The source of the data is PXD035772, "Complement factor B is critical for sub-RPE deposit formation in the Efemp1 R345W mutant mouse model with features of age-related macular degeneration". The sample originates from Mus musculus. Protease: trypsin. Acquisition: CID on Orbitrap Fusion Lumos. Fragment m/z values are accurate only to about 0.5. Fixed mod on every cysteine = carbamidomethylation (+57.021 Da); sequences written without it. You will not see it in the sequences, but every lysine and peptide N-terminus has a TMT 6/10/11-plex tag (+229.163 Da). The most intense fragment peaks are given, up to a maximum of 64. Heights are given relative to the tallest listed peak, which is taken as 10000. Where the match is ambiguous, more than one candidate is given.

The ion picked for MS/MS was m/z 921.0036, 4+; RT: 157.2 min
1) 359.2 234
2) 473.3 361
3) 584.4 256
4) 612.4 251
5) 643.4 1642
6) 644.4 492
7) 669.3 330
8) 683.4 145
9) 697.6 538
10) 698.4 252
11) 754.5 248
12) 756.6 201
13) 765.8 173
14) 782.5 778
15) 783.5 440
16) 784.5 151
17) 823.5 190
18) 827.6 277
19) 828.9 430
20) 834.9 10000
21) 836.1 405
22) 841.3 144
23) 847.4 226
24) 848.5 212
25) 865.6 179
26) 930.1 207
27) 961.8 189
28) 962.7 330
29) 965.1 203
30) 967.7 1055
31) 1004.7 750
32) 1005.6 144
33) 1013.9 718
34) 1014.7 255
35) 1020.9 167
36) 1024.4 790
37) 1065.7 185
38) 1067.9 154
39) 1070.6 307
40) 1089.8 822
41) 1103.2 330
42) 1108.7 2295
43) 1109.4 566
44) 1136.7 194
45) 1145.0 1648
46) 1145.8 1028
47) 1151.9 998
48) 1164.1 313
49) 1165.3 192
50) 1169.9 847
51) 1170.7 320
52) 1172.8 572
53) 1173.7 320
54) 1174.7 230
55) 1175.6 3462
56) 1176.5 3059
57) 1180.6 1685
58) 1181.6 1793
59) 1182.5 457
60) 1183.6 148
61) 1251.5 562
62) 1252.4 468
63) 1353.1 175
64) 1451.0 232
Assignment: EGPVGLP(ox)GIDGRPGPIGPAGPRGEAGNIGFP(ox)GPK - very weak
Marked peaks:
359.2 → b1
473.3 → y2
584.4 → a4
612.4 → b4
643.4 → y4
644.4 → y4 M+1
669.3 → b5
697.6 → b12++
754.5 → a6
782.5 → b6
783.5 → b6 M+1
834.9 → y24+++
847.4 → y6
962.7 → y18++
967.7 → y28+++
1108.7 → y33+++
1145.0 → y22++
1175.6 → b23++
1180.6 → b10
1251.5 → y24++